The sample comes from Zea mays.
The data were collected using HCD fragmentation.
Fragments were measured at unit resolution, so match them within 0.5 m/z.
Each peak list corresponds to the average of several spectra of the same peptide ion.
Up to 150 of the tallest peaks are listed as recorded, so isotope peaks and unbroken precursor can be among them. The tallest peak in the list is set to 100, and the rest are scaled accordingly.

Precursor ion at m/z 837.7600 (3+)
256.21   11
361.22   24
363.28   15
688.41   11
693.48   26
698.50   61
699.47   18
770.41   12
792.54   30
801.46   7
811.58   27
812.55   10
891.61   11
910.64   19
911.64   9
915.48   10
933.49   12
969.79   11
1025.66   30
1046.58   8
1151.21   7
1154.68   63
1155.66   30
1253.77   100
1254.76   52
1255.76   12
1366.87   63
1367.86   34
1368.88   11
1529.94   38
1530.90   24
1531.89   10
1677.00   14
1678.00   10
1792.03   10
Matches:
* IVSSADFDFYIVEDVIHVVESK (prob. 99%)
Modifications: none; Chemical formula: C116H175N25O37; Share of listed intensity explained: 79%; Bond coverage: 11 of 21; Residues the ladder does not order: I1-F7, H17-V19, E20-K22
Identified fragments: y3 363.28, y6 698.50, y6 isotope 699.47, b14-H2O++ 792.54, b14++ 801.46, y7 811.58, y7 isotope 812.55, y8 910.64, y8 isotope 911.64, y9 1025.66, y10 1154.68, y10 isotope 1155.66, y11 1253.77, y11 isotope 1254.76, y12 1366.87, y12 isotope 1367.86, y13 1529.94, y13 isotope 1530.90, y14 1677.00, y14 isotope 1678.00, y15 1792.03